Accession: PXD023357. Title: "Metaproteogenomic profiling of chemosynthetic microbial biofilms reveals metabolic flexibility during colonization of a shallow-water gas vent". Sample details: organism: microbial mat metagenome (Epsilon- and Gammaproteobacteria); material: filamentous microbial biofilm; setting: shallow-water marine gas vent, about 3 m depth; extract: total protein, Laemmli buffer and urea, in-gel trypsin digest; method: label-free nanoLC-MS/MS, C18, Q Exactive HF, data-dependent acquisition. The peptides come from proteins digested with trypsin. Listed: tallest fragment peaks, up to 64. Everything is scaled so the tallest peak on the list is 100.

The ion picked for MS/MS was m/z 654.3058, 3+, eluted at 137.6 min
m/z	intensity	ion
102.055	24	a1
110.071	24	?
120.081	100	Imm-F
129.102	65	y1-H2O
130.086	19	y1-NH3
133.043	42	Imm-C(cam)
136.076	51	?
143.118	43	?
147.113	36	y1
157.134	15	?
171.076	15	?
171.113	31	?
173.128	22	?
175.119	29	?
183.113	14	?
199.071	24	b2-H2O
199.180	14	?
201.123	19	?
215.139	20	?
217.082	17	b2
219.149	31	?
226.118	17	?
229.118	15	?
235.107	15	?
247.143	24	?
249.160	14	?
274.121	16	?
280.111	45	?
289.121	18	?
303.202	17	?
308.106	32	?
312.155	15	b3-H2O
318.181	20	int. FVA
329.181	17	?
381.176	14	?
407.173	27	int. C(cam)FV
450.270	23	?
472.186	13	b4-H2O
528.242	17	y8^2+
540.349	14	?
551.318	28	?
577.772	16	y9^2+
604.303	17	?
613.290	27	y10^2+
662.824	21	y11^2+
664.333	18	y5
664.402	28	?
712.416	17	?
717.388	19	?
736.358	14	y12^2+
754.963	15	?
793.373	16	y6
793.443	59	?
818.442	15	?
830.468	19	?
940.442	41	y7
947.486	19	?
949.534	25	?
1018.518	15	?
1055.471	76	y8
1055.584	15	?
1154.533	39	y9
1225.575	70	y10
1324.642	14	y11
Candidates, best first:
1. ESLC(cam)FVAVDFEEEMKK [99%]
Formula: C86H133N19O29S2
Calculated mass: 1959.8958 Da
Neutral mass: 1959.896 Da